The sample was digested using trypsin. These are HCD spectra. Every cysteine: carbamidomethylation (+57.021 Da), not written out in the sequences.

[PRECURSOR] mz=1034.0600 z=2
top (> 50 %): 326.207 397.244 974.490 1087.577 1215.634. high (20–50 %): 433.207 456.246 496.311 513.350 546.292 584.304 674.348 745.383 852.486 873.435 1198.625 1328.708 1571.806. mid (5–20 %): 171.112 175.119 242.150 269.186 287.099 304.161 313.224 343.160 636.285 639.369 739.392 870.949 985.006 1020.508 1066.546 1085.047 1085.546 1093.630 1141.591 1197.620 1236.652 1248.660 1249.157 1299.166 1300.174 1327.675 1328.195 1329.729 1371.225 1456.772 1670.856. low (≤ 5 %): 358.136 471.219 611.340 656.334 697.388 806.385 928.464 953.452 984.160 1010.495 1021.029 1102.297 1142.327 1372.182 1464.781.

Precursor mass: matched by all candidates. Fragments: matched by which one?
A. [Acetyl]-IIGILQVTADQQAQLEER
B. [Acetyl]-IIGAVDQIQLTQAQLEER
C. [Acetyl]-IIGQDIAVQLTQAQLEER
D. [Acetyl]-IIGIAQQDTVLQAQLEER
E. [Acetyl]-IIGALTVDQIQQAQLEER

Answer: B

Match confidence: 0.99
What each peak is:
171.112 int(IG)
175.119 y1
242.150 int(QI)
269.186 b2
304.161 y2
326.207 b3
343.160 int(VDQ)
397.244 b4
433.207 y3
456.246 int(VDQI)
496.311 b5
546.292 y4
611.340 b6
656.334 y5-H2O
674.348 y5
739.392 b7
745.383 y6
852.486 b8
873.435 y7
974.490 y8
1087.577 y9
1093.630 b10
1197.620 y10-H2O
1215.634 y10
1328.708 y11
1456.772 y12
1571.806 y13
1670.856 y14